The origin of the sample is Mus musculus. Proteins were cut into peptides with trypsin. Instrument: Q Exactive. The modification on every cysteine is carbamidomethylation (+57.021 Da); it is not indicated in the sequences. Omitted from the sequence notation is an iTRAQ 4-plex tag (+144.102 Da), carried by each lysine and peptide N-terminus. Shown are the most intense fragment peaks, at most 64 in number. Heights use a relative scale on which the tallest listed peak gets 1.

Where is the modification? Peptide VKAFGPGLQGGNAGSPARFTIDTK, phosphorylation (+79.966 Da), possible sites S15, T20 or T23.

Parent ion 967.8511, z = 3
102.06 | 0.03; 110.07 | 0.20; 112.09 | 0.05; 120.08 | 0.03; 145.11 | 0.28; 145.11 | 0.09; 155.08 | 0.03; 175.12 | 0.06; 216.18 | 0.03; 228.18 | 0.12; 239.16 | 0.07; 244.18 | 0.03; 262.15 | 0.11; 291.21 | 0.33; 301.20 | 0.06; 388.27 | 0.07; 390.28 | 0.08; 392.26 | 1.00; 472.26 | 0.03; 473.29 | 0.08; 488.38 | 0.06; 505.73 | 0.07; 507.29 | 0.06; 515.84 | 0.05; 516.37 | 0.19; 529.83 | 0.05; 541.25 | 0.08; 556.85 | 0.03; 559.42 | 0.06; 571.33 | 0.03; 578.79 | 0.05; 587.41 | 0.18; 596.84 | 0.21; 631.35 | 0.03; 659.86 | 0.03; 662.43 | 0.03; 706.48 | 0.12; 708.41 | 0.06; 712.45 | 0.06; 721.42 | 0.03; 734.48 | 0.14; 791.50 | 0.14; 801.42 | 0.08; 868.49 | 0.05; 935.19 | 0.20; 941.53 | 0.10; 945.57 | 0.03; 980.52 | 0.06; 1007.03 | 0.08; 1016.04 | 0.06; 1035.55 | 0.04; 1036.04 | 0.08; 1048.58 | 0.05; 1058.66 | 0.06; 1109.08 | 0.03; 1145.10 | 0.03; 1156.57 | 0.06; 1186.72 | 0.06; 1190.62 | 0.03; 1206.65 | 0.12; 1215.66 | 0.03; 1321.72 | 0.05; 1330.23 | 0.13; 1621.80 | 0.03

For y9^2 at 596.84, y5 at 721.42 and y6 at 868.49, S15 gives a match and placement on T20 gives none. Ion evidence (y2 at 392.26, y3 at 507.29 and y9^2 at 596.84) fits S15, not T23. VKAFGPGLQGGNAGS[Phospho]PARFTIDTK, with S15 as the site.

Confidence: 0.99
Marked peaks: 112.09 = Imm-R-NH3 | 120.08 = Imm-F | 145.11 = whole tag | 155.08 = internal GP | 216.18 = a1 | 244.18 = b1 | 291.21 = y1 | 392.26 = y2 | 473.29 = b7^2 | 488.38 = a2 | 507.29 = y3 | 516.37 = b2 | 529.83 = b8^2 | 559.42 = a3 | 587.41 = b3 | 596.84 = y9^2 | 631.35 = y10-H3PO4^2 | 659.86 = y11-H3PO4^2 | 706.48 = a4 | 721.42 = y5 | 734.48 = b4 | 791.50 = b5 | 868.49 = y6 | 935.19 = p-H3PO4^3 | 945.57 = b7 | 1007.03 = y19-H3PO4^2 | 1035.55 = y20-H3PO4^2 | 1058.66 = b8 | 1109.08 = y21-H3PO4^2 | 1186.72 = b9 | 1206.65 = b22-H3PO4^2